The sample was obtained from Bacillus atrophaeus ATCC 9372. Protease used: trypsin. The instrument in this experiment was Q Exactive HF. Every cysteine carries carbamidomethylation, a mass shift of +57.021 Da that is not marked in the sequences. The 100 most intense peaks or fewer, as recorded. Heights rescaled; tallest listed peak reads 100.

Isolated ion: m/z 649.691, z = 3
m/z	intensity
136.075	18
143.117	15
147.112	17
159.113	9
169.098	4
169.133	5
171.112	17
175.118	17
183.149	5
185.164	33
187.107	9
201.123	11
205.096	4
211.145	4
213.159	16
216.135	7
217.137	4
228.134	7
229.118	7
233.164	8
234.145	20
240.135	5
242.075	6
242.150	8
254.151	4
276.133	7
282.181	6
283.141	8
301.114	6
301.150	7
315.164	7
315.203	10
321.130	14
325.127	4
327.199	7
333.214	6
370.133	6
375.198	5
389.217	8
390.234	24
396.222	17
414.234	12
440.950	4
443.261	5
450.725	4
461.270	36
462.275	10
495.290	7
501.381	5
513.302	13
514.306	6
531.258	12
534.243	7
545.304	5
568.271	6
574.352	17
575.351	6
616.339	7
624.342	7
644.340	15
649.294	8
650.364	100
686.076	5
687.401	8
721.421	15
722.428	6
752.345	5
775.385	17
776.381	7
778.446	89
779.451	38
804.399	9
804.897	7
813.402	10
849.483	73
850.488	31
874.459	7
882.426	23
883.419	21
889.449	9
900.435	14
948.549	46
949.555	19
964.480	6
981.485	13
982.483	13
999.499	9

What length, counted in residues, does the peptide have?
Its length is 21 residues.

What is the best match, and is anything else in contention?
#1 LVNSVGAGDSVVAGFLAGVSK - confident

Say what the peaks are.
143.117 int(VA-CO) | 147.112 y1 | 171.112 int(VA) | 185.164 a2 | 187.107 y4-NH3++ | 205.096 int(GF) | 213.159 b2 | 216.135 y2-H2O | 228.134 int(VGA) | 234.145 y2 | 242.150 int(LAG) | 276.133 int(AGF) | 283.141 int(VNS-H2O) | 301.114 int(GAGD) | 301.150 int(VNS) | 315.164 int(SVGA) | 315.203 y3-H2O | 327.199 b3 | 333.214 y3 | 375.198 int(VAGF) | 389.217 int(AGFL) | 390.234 y4 | 396.222 b4-H2O | 414.234 b4 | 443.261 y5-H2O | 461.270 y5 | 462.275 y5 iso1 | 495.290 b5-H2O | 513.302 b5 | 514.306 b5 iso1 | 574.352 y6 | 575.351 y6 iso1 | 616.339 y13-H2O++ | 624.342 b7-NH3 | 721.421 y7 | 722.428 y7 iso1 | 778.446 y8 | 779.451 y8 iso1 | 813.402 b9 | 849.483 y9 | 850.488 y9 iso1 | 882.426 b10-H2O | 900.435 b10 | 948.549 y10 | 949.555 y10 iso1 | 981.485 b11-H2O | 982.483 b11-H2O iso1 | 999.499 b11

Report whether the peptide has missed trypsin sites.
The peptide contains none.

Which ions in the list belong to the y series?
y1, y2, y3, y4, y5, y6, y7, y8, y9 and y10.

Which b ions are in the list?
b2, b3, b4, b5, b9, b10 and b11.

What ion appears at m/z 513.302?
m/z 513.302 is identified as b5, representing the first 5 residues (LVNSV), charge 1+.